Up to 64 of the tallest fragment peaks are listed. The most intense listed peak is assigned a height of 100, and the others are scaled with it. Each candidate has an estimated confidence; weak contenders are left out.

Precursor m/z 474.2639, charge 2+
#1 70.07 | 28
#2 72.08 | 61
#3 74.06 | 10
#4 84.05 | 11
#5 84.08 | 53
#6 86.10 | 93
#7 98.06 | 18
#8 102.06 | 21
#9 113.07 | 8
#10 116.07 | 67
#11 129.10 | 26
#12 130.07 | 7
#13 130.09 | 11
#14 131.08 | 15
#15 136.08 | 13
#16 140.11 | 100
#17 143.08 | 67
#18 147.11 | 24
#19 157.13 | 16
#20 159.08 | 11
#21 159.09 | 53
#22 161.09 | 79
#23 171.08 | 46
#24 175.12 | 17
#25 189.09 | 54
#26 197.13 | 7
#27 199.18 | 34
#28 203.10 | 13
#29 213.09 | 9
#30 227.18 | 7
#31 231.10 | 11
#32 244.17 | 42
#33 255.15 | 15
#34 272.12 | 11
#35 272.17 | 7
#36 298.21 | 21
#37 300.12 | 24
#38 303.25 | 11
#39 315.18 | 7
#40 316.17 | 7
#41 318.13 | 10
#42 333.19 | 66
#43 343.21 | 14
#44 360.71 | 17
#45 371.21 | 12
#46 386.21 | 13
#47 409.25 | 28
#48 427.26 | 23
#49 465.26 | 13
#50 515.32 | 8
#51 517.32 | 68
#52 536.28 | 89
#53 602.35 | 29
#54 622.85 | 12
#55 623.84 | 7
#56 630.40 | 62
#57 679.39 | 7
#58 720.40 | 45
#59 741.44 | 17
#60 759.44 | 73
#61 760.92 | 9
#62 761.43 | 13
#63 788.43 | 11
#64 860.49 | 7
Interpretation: STEIK(prop)WK
Estimated probability: 0.90
Not ruled out: -
Molecular formula: C44H70N10O13; Precursor mass error: +0.9 ppm; Matched intensity: 50%; Bonds covered: 6 of 6; Source protein: Protein SET (SET, Q01105); Precursor neutral mass: 946.513 Da; Order not fixed by the main ion series: none
Ion assignments: 147.11 y1+, 333.19 y2+, 517.32 y3+, 630.40 y4+, 759.44 y5+, 860.49 y6+, 189.09 b2+, 318.13 b3+, 129.10 y1-H2O+, 130.09 y1-NH3+, 315.18 y2-H2O+, 316.17 y2-NH3+, 741.44 y5-H2O+, 171.08 b2-H2O+, 300.12 b3-H2O+, 161.09 a2+, 465.26 parent-H2O++, 409.25 EIK(prop)-H2O internal, 427.26 EIK(prop) internal, 74.06 imm(T), 84.05 imm(E-H2O), 84.08 imm(K-NH3), 86.10 imm(L/I), 102.06 imm(E), 159.09 imm(W)

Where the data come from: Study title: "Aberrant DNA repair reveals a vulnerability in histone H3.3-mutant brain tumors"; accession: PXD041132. The analysed material came from Homo sapiens. Experimental condition: strain: U2OS; material: cells (histone gel bands from total extract). Protein digestion was performed with trypsin. Acquisition: HCD on Q Exactive HF.